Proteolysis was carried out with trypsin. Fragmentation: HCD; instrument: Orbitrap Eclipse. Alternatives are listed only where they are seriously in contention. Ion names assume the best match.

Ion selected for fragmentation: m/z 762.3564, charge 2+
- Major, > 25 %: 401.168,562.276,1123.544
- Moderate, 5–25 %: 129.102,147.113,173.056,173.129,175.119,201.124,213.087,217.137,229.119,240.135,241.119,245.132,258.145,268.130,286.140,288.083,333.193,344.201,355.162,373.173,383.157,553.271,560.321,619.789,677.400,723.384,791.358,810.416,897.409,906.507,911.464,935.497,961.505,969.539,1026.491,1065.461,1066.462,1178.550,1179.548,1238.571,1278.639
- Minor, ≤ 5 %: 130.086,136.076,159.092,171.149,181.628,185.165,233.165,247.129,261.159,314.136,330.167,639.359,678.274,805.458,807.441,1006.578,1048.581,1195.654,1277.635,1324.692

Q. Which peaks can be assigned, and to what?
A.
129.102  y1-H2O
130.086  y1-NH3
136.076  immonium Y
147.113  y1
159.092  immonium W
173.056  b2
201.124  internal LD-CO
213.087  internal DP
229.119  internal LD
258.145  a3
268.130  b3-H2O
286.140  b3
314.136  internal PDT
333.193  y2
373.173  a4
383.157  b4-H2O
401.168  b4
553.271  y9-H2O++
560.321  y4
562.276  y9++
619.789  y10++
678.274  internal PDTSYN
723.384  y5
810.416  y6
911.464  y7
1026.491  y8
1123.544  y9
1238.571  y10

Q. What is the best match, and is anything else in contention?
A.
1. N[Deamidated]GLDPDTSYNIWK, very strong, 98%

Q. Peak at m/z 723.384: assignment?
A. The signal at m/z 723.384 is annotated y5: the last 5 residues (YNIWK), charge 1+.